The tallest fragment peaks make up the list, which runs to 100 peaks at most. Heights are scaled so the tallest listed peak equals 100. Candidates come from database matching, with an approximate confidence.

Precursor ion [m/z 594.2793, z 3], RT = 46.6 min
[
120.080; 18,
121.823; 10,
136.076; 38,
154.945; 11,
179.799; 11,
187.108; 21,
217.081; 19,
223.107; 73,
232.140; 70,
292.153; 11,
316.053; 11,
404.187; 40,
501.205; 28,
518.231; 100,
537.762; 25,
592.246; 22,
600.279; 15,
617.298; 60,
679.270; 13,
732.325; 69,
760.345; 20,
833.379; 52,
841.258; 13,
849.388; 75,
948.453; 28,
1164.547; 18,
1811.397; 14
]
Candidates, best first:
- SYFGHSVAVTDVNGDGR (prob. 0.99)
Chemical formula: C76H113N23O27
Calculated mass: 1779.8176 Da
Share of listed intensity explained: 84%
Backbone bonds with an ion: 8 of 16
Taxon: Homo sapiens
Observed mass: 1779.816 Da
Order not shown by the fragments: S1-H5, S6-A8, G14-D15, G16-R17
Peak identities:
120.080,immonium F
136.076,immonium Y
187.108,int SV
217.081,int TD
223.107,a2
232.140,y2
404.187,y4
501.205,y5-17
518.231,y5
592.246,b5
600.279,y6-17
617.298,y6
732.325,y7
760.345,b7-18
833.379,y8
849.388,b8
948.453,b9

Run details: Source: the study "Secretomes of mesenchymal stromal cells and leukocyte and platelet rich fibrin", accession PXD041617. The sample was prepared from Homo sapiens. Conditions of this sample: material: L-PRF conditioned medium; extract: conditioned medium, 3 kDa ultrafiltration. Proteins were digested with trypsin. Instrument: LTQ Orbitrap Elite; fragmentation: HCD.